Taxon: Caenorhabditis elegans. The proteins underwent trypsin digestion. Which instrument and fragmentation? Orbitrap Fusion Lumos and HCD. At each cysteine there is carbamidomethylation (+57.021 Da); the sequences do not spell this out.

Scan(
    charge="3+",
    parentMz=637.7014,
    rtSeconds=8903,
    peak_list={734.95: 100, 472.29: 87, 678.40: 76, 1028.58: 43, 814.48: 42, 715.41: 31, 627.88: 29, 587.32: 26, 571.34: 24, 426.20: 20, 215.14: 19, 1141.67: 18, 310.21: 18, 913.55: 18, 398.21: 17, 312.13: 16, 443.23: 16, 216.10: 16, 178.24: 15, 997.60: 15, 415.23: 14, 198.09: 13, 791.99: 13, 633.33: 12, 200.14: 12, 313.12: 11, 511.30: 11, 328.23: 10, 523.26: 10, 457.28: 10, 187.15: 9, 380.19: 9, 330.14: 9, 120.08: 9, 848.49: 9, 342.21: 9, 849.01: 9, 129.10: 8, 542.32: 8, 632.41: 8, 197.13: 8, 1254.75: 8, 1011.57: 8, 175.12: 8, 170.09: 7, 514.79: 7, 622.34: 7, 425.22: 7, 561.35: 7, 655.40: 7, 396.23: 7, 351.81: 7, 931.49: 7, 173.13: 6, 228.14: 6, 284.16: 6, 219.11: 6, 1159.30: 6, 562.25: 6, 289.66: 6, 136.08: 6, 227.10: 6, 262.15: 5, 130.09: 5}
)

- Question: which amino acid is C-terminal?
  Arginine, symbol R.

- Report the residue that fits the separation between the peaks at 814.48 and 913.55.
  The gap is 99.07, which matches valine (V), residue mass 99.07.

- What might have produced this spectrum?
  GGTNIITLLDVVKDPISR
Confidence: 99%

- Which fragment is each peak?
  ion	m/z
y(1)	175.12
y(2)	262.15
y(4)	472.29
y(5)	587.32
y(6)	715.41
y(7)	814.48
y(8)	913.55
y(8) 2+	457.28
y(9)	1028.58
y(9) 2+	514.79
y(10)	1141.67
y(10) 2+	571.34
y(11)	1254.75
y(11) 2+	627.88
y(12) 2+	678.40
y(13) 2+	734.95
b(3)	216.10
b(4)	330.14
y(4)-NH3 2+	228.14
b(3)-H2O	198.09
b(4)-H2O	312.13
b(4)-NH3	313.12
b(5)-H2O	425.22
b(5)-NH3	426.20
IT-CO internal	187.15
IT-H2O internal	197.13
IT internal	215.14
IIT-H2O internal	310.21
IIT internal	328.23
LLD internal	342.21

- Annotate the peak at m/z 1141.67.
  That's y(10) at m/z 1141.67, in other words the last 10 residues (LDVVKDPISR), charge 1+.

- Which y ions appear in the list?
  y1, y2, y4, y5, y6, y7, y8, y9, y10, y11, y12 and y13.

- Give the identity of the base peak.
  That peak, m/z 734.95, is y(13) 2+: the last 13 residues (ITLLDVVKDPISR), charge 2+.